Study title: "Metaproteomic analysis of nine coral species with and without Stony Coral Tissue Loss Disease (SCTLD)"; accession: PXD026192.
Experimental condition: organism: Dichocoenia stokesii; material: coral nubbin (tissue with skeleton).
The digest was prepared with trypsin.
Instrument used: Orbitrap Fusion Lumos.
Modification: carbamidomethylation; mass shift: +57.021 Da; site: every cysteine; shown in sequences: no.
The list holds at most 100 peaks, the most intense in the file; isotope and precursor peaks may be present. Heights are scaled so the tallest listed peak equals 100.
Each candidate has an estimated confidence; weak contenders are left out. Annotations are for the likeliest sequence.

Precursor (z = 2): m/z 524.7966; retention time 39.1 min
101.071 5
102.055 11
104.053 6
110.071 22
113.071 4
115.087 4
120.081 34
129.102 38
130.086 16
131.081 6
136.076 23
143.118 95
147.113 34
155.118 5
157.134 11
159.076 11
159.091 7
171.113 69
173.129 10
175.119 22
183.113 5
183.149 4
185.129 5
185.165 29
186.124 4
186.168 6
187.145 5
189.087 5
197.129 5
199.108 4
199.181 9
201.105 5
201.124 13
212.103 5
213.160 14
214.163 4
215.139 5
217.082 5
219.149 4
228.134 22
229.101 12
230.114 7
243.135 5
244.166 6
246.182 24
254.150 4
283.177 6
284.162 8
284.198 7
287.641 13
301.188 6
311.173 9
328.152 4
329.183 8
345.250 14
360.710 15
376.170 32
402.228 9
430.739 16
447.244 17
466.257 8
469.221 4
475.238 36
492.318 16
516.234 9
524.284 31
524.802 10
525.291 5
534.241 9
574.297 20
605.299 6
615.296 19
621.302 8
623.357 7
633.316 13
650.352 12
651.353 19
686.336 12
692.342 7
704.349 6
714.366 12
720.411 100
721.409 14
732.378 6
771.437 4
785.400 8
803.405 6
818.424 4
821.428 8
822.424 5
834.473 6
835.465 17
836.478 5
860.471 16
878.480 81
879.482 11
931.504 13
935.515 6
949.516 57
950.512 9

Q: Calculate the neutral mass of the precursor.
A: The neutral mass is 1047.579 Da, from (m/z − 1.00728) × 2.

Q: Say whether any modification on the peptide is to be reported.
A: No, there is none to report.

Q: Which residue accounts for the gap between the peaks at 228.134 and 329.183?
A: Peak-to-peak difference 101.049; matches threonine (T), residue mass 101.048.

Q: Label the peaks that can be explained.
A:
ion	m/z
y1	147.11
y2	246.18
y3	345.25
y4	492.32
y5	623.36
y6	720.41
y6 2+	360.71
y8	878.48
y9	949.52
b2	171.11
b3	228.13
b4	329.18
b7	704.35
b8	803.41
y1-H2O	129.10
y1-NH3	130.09
y7-H2O 2+	402.23
y8-H2O	860.47
y8-H2O 2+	430.74
y9-H2O	931.50
y9-H2O 2+	466.26
b4-H2O	311.17
b7-H2O	686.34
b8-H2O	785.40
a2	143.12
a4	301.19
int. GT-CO	131.08
int. GT	159.08
int. TP	199.11
int. PM-CO	201.11
int. AGT-H2O	212.10
int. PM	229.10
int. AGT	230.11
int. PMF	376.17
int. PMFV	475.24
imm(M)	104.05
imm(F)	120.08
y6 isotope	721.41
y8 isotope	879.48
y9 isotope	950.51

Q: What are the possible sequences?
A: VAGTPMFVVK
Est. probability: 99%

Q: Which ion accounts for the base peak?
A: The signal at m/z 720.411 corresponds to y6, namely the last 6 residues (PMFVVK), charge 1+.

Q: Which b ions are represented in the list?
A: b2, b3, b4, b7 and b8.

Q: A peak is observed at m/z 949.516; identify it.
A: What appears at m/z 949.516 is y9, namely the last 9 residues (AGTPMFVVK), charge 1+.

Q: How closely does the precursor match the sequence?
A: Taking 524.7966 as the calculated m/z, the error equals 0.0 ppm.